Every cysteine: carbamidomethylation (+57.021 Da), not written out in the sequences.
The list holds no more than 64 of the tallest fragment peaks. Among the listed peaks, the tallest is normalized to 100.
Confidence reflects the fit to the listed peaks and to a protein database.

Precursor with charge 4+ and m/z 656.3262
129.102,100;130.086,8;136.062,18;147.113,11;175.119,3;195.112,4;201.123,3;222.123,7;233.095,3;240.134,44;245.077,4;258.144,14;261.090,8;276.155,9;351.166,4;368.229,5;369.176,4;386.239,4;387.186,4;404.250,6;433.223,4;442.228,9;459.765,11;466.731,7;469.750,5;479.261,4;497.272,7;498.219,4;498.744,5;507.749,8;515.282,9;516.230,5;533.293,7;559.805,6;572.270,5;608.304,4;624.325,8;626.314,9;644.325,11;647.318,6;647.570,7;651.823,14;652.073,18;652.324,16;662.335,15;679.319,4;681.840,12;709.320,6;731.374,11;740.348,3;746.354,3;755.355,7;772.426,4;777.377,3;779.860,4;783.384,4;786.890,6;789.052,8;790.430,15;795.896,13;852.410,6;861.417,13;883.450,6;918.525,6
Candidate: EKKEEEKMEVDEAEKKEEKEK [secure]
Mods: none; Theoretical neutral mass: 2621.2742 Da; Explained intensity: 82%; Bond coverage: 18 of 20; Source protein: 26S proteasome non-ATPase regulatory subunit 1 (PSMD1, Q99460); Residues: 847-867; Taxon: Homo sapiens; Precursor neutral mass: 2621.276 Da; Stretches of unproven order: E1-K2, A13-E14
Peak labels: y1-H2O = 129.102; y1-NH3 = 130.086; y1 = 147.113; ME-CO internal = 233.095; b2-H2O = 240.134; DE internal = 245.077; b2 = 258.144; ME internal = 261.090; y2 = 276.155; b3-H2O = 368.229; b3 = 386.239; b6²⁺ = 387.186; y3 = 404.250; b7-H2O²⁺ = 442.228; y7²⁺ = 459.765; b4-H2O = 497.272; b8-H2O²⁺ = 507.749; b4 = 515.282; KEEE internal = 516.230; y4 = 533.293; y9²⁺ = 559.805; b9-H2O²⁺ = 572.270; y10²⁺ = 624.325; b5-H2O = 626.314; b5 = 644.325; precursor-H2O⁴⁺ = 651.823; precursor-NH3⁴⁺ = 652.073; precursor-NH3⁴⁺+i = 652.324; y5 = 662.335; b11-H2O²⁺ = 679.319; y11²⁺ = 681.840; y12²⁺ = 731.374; b18³⁺ = 740.348; y18³⁺ = 746.354; b6-H2O = 755.355; y6-H2O = 772.426; y13-H2O²⁺ = 786.890; y19³⁺ = 789.052; y6 = 790.430; y13²⁺ = 795.896; y14-H2O²⁺ = 852.410; y14²⁺ = 861.417; b7-H2O = 883.450; y7 = 918.525

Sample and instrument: Organism: Homo sapiens. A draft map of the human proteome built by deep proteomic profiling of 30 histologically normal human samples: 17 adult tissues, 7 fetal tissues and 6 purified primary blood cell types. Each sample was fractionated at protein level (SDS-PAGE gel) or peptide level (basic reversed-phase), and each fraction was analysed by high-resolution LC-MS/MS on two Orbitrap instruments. Experimental condition: clinical group: histologically normal; time: fetal; material: liver; extract: basic reversed-phase peptide fractionation; method: basic reversed-phase fractionation, LTQ Orbitrap Elite; fraction: 25. Digestion protease: trypsin. Fragment ions were generated by HCD.